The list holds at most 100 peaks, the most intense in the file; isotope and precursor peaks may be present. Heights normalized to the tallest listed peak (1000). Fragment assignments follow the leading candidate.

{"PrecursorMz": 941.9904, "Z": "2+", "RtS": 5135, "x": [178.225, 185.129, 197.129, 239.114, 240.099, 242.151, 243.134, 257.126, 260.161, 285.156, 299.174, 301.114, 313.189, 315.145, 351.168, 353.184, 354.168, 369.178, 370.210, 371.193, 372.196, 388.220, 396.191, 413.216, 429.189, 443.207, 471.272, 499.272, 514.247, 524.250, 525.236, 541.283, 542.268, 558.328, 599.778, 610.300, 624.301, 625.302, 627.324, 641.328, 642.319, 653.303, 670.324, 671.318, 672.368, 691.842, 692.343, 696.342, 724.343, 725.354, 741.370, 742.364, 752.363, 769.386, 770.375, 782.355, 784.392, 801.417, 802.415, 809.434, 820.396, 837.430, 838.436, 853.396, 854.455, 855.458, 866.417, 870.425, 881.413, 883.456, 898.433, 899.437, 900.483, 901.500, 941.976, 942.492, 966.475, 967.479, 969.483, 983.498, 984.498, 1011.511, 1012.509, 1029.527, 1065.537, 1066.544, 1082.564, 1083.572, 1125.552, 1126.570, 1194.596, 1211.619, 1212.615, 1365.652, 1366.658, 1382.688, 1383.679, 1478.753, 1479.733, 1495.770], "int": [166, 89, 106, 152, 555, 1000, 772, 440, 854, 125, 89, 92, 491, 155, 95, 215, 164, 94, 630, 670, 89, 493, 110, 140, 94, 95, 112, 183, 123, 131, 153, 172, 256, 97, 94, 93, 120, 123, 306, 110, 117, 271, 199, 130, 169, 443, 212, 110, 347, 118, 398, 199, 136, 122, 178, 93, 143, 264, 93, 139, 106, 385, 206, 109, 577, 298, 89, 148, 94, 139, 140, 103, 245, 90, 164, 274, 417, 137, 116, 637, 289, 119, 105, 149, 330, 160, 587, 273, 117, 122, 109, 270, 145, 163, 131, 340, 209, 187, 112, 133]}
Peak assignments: 260.161 (y(2)), 388.220 (y(3)), 558.328 (y(5)), 672.368 (y(6)), 801.417 (y(7)), 900.483 (y(8)), 1029.527 (y(9)), 185.129 (b(2)), 313.189 (b(3)), 499.272 (b(4)), 627.324 (b(5)), 741.370 (b(6)), 854.455 (b(7)), 983.498 (b(8)), 1082.564 (b(9)), 1211.619 (b(10)), 1382.688 (b(12)), 1495.770 (b(13)), 242.151 (y(2)-H2O), 243.134 (y(2)-NH3), 370.210 (y(3)-H2O), 371.193 (y(3)-NH3), 784.392 (y(7)-NH3), 883.456 (y(8)-NH3), 1011.511 (y(9)-H2O), 610.300 (b(5)-NH3), 724.343 (b(6)-NH3), 837.430 (b(7)-NH3), 966.475 (b(8)-NH3), 1065.537 (b(9)-NH3), 1194.596 (b(10)-NH3), 1365.652 (b(12)-NH3), 471.272 (a(4)), 257.126 (int QQ), 285.156 (int NGL), 299.174 (int GLQ), 301.114 (int ENG), 315.145 (int QW), 413.216 (int NGLQ), 429.189 (int WQN), 443.207 (int QWQ), 514.247 (int AQWQ), 372.196 (y(3)-NH3 isotope), 802.415 (y(7) isotope), 838.436 (b(7)-NH3 isotope), 855.458 (b(7) isotope), 967.479 (b(8)-NH3 isotope), 984.498 (b(8) isotope), 1012.509 (y(9)-H2O isotope), 1066.544 (b(9)-NH3 isotope), 1083.572 (b(9) isotope), 1212.615 (b(10) isotope), 1366.658 (b(12)-NH3 isotope), 1383.679 (b(12) isotope)
First choice: IAQWQNLEVENGLQQL [99%]
Modified residues: none | Theoretical neutral mass: 1881.9585 Da | Cleavages seen: 13 of 15 | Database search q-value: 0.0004 | Taxon: Bos taurus | Specificity: one end was not made by the enzyme

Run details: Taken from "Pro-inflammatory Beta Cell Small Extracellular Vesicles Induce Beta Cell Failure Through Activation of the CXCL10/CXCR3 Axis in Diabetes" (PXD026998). Species sampled: Mus musculus. The sample: strain: MIN6; material: small extracellular vesicles from beta cells; treatment: pro-inflammatory cytokines. Cleaved with trypsin. Instrument: Orbitrap Fusion Lumos (fragmentation by HCD).